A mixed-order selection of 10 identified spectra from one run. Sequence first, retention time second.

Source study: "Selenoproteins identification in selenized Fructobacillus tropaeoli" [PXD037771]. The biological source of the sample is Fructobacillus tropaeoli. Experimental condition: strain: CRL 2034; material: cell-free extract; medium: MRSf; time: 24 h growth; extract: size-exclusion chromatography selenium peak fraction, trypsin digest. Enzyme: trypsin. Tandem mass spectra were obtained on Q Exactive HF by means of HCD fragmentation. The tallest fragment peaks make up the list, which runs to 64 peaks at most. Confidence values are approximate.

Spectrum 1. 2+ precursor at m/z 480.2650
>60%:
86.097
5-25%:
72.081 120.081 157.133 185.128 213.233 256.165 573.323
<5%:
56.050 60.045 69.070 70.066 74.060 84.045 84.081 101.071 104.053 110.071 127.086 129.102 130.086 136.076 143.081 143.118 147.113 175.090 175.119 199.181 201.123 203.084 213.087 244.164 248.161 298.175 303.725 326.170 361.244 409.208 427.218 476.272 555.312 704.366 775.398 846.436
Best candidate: IAAMPDLTK
Chance of being right: 0.99
Annotation:
* 147.113 = y1
* 248.161 = y2
* 361.244 = y3
* 476.272 = y4
* 573.323 = y5
* 704.366 = y6
* 775.398 = y7
* 846.436 = y8
* 185.128 = b2
* 256.165 = b3
* 129.102 = y1-H2O
* 130.086 = y1-NH3
* 555.312 = y5-H2O
* 157.133 = a2
* 143.081 = AA internal
* 175.090 = AM-CO internal
* 203.084 = AM internal
* 213.087 = PD internal
* 326.170 = PDL internal
* 427.218 = PDLT internal
* 70.066 = Imm-P
* 74.060 = Imm-T
* 84.081 = Imm-K-NH3
* 86.097 = Imm-L/I
* 104.053 = Imm-M
RT (min): 49.1

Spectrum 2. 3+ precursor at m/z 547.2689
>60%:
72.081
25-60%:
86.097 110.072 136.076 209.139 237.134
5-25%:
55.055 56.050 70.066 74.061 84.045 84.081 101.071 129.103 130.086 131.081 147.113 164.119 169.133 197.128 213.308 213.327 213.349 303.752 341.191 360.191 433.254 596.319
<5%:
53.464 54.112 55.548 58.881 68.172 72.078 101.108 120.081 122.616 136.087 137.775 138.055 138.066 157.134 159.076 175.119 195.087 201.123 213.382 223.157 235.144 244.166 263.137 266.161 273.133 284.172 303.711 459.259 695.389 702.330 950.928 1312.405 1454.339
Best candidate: HVPVYVQDDM[+15.9949]VGHK
Chance of being right: 0.99
Annotation:
* 147.113 = y1
* 74.061 = y1++
* 284.172 = y2
* 341.191 = y3
* 702.330 = y6
* 237.134 = b2
* 433.254 = b4
* 596.319 = b5
* 695.389 = b6
* 129.103 = y1-H2O
* 130.086 = y1-NH3
* 266.161 = y2-H2O
* 209.139 = a2
* 169.133 = VP-CO internal
* 195.087 = GH internal
* 197.128 = VP internal
* 235.144 = VY-CO internal
* 263.137 = VY internal
* 360.191 = PVY internal
* 459.259 = VPVY internal
* 70.066 = Imm-P
* 72.081 = Imm-V
* 84.045 = Imm-Q-NH3
* 84.081 = Imm-K-NH3
* 101.071 = Imm-Q
* 101.108 = Imm-K
* 110.072 = Imm-H
* 136.076 = Imm-Y
RT (min): 40.0

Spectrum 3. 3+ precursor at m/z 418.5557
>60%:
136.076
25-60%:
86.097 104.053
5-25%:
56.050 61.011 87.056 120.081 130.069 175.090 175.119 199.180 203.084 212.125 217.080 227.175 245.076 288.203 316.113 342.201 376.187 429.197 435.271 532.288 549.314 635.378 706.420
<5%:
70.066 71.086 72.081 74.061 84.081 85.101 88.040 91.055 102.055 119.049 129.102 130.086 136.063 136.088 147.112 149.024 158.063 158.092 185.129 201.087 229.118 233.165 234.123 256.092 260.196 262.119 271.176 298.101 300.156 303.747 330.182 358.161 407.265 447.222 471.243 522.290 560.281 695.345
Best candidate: LIDEAYNFIR
Chance of being right: 0.99
Annotation:
* 175.119 = y1
* 288.203 = y2
* 435.271 = y3
* 549.314 = y4
* 227.175 = b2
* 342.201 = b3
* 471.243 = b4
* 158.092 = y1-NH3
* 271.176 = y2-NH3
* 532.288 = y4-NH3
* 695.345 = y5-NH3
* 199.180 = a2
* 201.087 = EA internal
* 217.080 = DE-CO internal
* 229.118 = ID internal
* 234.123 = NF-CO internal
* 245.076 = DE internal
* 262.119 = NF internal
* 298.101 = DEA-H2O internal
* 316.113 = DEA internal
* 358.161 = IDE internal
* 429.197 = IDEA internal
* 86.097 = Imm-L/I
* 87.056 = Imm-N
* 88.040 = Imm-D
* 102.055 = Imm-E
* 120.081 = Imm-F
* 136.076 = Imm-Y
RT (min): 59.3

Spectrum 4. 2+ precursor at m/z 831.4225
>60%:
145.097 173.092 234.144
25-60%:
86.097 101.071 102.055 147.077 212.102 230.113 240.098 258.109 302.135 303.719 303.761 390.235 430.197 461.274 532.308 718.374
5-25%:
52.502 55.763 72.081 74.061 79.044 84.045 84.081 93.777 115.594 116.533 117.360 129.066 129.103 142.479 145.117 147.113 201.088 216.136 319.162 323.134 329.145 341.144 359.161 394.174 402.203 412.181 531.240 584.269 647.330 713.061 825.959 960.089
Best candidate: TAEQTAQTIADAAGVSK
Chance of being right: 0.99
Annotation:
* 147.113 = y1
* 234.144 = y2
* 390.235 = y4
* 461.274 = y5
* 532.308 = y6
* 647.330 = y7
* 718.374 = y8
* 173.092 = b2
* 302.135 = b3
* 430.197 = b4
* 531.240 = b5
* 129.103 = y1-H2O
* 216.136 = y2-H2O
* 412.181 = b4-H2O
* 584.269 = b6-H2O
* 74.061 = a1
* 145.097 = a2
* 129.066 = AG internal
* 201.088 = AE internal
* 212.102 = QT-H2O internal
* 230.113 = QT internal
* 240.098 = EQ-H2O internal
* 258.109 = EQ internal
* 329.145 = AEQ internal
* 72.081 = Imm-V
* 84.045 = Imm-E-H2O
* 84.081 = Imm-K-NH3
* 86.097 = Imm-L/I
* 101.071 = Imm-Q
* 102.055 = Imm-E
RT (min): 49.9

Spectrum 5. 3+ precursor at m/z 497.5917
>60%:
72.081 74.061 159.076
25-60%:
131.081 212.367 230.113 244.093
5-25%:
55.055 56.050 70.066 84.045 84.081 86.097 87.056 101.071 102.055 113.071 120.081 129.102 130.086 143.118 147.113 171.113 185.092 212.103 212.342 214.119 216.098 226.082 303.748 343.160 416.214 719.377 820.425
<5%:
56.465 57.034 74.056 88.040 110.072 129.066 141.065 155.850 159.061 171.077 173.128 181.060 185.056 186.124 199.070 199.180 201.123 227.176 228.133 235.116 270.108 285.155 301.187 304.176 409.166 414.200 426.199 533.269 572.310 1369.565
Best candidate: TGAVNEVTFRPGDK
Chance of being right: 0.99
Annotation:
* 147.113 = y1
* 74.061 = y1++
* 416.214 = y4
* 572.310 = y5
* 719.377 = y6
* 820.425 = y7
* 159.076 = b2
* 230.113 = b3
* 129.102 = y1-H2O
* 130.086 = y1-NH3
* 141.065 = b2-H2O
* 212.103 = b3-H2O
* 426.199 = b5-NH3
* 131.081 = a2
* 101.071 = GA-CO internal
* 129.066 = GA internal
* 143.118 = AV-CO internal
* 171.113 = AV internal
* 173.128 = VT-CO internal
* 186.124 = VN-CO internal
* 201.123 = VT internal
* 214.119 = VN internal
* 216.098 = NE-CO internal
* 226.082 = NE-H2O internal
* 228.133 = GAV internal
* 244.093 = NE internal
* 270.108 = PGD internal
* 285.155 = AVN internal
* 304.176 = FR internal
* 343.160 = VNE internal
* 414.200 = AVNE internal
* 70.066 = Imm-P
* 72.081 = Imm-V
* 84.045 = Imm-E-H2O
* 84.081 = Imm-K-NH3
* 87.056 = Imm-N
* 88.040 = Imm-D
* 102.055 = Imm-E
* 120.081 = Imm-F
RT (min): 41.0

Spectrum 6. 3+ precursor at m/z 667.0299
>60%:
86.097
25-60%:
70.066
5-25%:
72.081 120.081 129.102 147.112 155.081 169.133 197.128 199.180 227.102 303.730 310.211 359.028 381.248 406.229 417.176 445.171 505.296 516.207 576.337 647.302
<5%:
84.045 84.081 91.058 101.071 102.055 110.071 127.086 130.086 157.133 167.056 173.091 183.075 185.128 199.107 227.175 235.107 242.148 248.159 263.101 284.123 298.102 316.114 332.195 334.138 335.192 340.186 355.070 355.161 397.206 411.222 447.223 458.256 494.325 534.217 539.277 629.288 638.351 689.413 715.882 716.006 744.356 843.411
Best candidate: EADFALPVLAGPEIAVASTK
Chance of being right: 0.99
Annotation:
* 147.112 = y1
* 248.159 = y2
* 335.192 = y3
* 406.229 = y4
* 505.296 = y5
* 576.337 = y6
* 689.413 = y7
* 458.256 = y9++
* 316.114 = b3
* 534.217 = b5
* 647.302 = b6
* 744.356 = b7
* 843.411 = b8
* 129.102 = y1-H2O
* 130.086 = y1-NH3
* 183.075 = b2-H2O
* 298.102 = b3-H2O
* 445.171 = b4-H2O
* 516.207 = b5-H2O
* 629.288 = b6-H2O
* 102.055 = a1
* 173.091 = a2
* 127.086 = GP-CO internal
* 155.081 = GP internal
* 157.133 = AL-CO internal
* 169.133 = PV-CO internal
* 185.128 = AL internal
* 197.128 = PV internal
* 199.107 = PE-CO internal
* 227.102 = PE internal
* 235.107 = DF-CO internal
* 242.148 = LAG internal
* 263.101 = DF internal
* 284.123 = GPE internal
* 310.211 = LPV internal
* 332.195 = FAL internal
* 334.138 = ADF internal
* 340.186 = PEI internal
* 355.161 = AGPE internal
* 381.248 = ALPV internal
* 397.206 = GPEI internal
* 411.222 = PEIA internal
* 447.223 = DFAL internal
* 70.066 = Imm-P
* 72.081 = Imm-V
* 84.045 = Imm-E-H2O
* 84.081 = Imm-K-NH3
* 86.097 = Imm-L/I
* 120.081 = Imm-F
RT (min): 71.7

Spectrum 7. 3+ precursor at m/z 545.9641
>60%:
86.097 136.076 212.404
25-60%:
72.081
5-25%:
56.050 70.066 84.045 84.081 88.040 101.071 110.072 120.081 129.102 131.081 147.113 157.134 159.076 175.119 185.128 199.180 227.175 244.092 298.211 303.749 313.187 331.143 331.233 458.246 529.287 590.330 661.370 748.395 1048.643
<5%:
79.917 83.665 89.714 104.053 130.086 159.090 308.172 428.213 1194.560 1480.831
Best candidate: IIALQDYASAMQALK
Chance of being right: 0.99
Annotation:
* 147.113 = y1
* 331.233 = y3
* 590.330 = y5
* 661.370 = y6
* 748.395 = y7
* 227.175 = b2
* 298.211 = b3
* 129.102 = y1-H2O
* 130.086 = y1-NH3
* 199.180 = a2
* 131.081 = AS-CO internal
* 157.134 = IA-CO internal
* 159.076 = AS internal
* 185.128 = IA internal
* 244.092 = QD internal
* 313.187 = ALQ internal
* 331.143 = AMQ internal
* 428.213 = ALQD internal
* 84.045 = Imm-Q-NH3
* 84.081 = Imm-K-NH3
* 86.097 = Imm-L/I
* 88.040 = Imm-D
* 101.071 = Imm-Q
* 104.053 = Imm-M
* 136.076 = Imm-Y
RT (min): 66.9

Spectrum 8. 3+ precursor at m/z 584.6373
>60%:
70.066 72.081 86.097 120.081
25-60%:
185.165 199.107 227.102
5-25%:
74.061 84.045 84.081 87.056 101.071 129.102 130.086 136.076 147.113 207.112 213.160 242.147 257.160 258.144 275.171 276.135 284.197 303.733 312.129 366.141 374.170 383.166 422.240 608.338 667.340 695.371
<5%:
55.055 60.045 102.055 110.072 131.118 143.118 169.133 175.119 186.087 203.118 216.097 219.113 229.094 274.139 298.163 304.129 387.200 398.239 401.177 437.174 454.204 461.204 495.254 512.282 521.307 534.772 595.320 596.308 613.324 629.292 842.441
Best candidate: VLANNTAPEFSSVFQK
Chance of being right: 0.99
Annotation:
* 147.113 = y1
* 74.061 = y1++
* 275.171 = y2
* 422.240 = y3
* 521.307 = y4
* 608.338 = y5
* 695.371 = y6
* 842.441 = y7
* 534.772 = y9++
* 213.160 = b2
* 284.197 = b3
* 398.239 = b4
* 512.282 = b5
* 613.324 = b6
* 129.102 = y1-H2O
* 130.086 = y1-NH3
* 257.160 = y2-H2O
* 258.144 = y2-NH3
* 495.254 = b5-NH3
* 595.320 = b6-H2O
* 596.308 = b6-NH3
* 667.340 = b7-NH3
* 185.165 = a2
* 186.087 = AN internal
* 199.107 = PE-CO internal
* 216.097 = NT internal
* 227.102 = PE internal
* 229.094 = NN internal
* 274.139 = SSV internal
* 276.135 = FQ internal
* 374.170 = PEF internal
* 401.177 = ANNT internal
* 461.204 = PEFS internal
* 60.045 = Imm-S
* 70.066 = Imm-P
* 72.081 = Imm-V
* 84.045 = Imm-E-H2O
* 84.081 = Imm-K-NH3
* 86.097 = Imm-L/I
* 87.056 = Imm-N
* 101.071 = Imm-Q
* 102.055 = Imm-E
* 120.081 = Imm-F
RT (min): 57.2

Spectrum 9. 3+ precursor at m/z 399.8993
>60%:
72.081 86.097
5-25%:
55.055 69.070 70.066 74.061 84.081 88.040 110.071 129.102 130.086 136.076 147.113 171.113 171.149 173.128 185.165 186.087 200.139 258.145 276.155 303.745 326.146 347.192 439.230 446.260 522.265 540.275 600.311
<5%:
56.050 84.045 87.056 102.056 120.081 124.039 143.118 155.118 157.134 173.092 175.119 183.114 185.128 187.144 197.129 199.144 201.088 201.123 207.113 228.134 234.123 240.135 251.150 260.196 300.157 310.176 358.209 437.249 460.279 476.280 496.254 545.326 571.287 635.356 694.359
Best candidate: TSHITIVVAEK
Chance of being right: 0.99
Annotation:
* 147.113 = y1
* 74.061 = y1++
* 276.155 = y2
* 347.192 = y3
* 446.260 = y4
* 545.326 = y5
* 326.146 = b3
* 439.230 = b4
* 540.275 = b5
* 129.102 = y1-H2O
* 130.086 = y1-NH3
* 258.145 = y2-H2O
* 522.265 = b5-H2O
* 635.356 = b6-H2O
* 143.118 = VA-CO internal
* 171.113 = VA internal
* 171.149 = VV-CO internal
* 173.092 = AE-CO internal
* 199.144 = VV internal
* 201.088 = AE internal
* 251.150 = HI internal
* 300.157 = VAE internal
* 72.081 = Imm-V
* 84.045 = Imm-E-H2O
* 84.081 = Imm-K-NH3
* 86.097 = Imm-L/I
* 102.056 = Imm-E
* 110.071 = Imm-H
RT (min): 43.9

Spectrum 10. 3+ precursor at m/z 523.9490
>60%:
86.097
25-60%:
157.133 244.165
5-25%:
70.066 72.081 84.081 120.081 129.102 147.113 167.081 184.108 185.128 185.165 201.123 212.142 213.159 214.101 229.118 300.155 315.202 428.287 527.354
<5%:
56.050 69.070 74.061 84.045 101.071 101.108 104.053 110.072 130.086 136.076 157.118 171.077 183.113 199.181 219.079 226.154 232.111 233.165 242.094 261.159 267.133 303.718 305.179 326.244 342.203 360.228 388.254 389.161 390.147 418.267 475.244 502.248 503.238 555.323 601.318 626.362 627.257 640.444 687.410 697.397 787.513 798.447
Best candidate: AIDLIDMTAAHLSAK
Chance of being right: 0.99
Annotation:
* 147.113 = y1
* 74.061 = y1++
* 305.179 = y3
* 418.267 = y4
* 555.323 = y5
* 626.362 = y6
* 697.397 = y7
* 798.447 = y8
* 185.128 = b2
* 300.155 = b3
* 129.102 = y1-H2O
* 130.086 = y1-NH3
* 201.123 = y2-NH3
* 157.133 = a2
* 229.118 = ID internal
* 342.203 = IDL internal
* 84.081 = Imm-K-NH3
* 86.097 = Imm-L/I
* 101.108 = Imm-K
* 104.053 = Imm-M
* 110.072 = Imm-H
RT (min): 62.0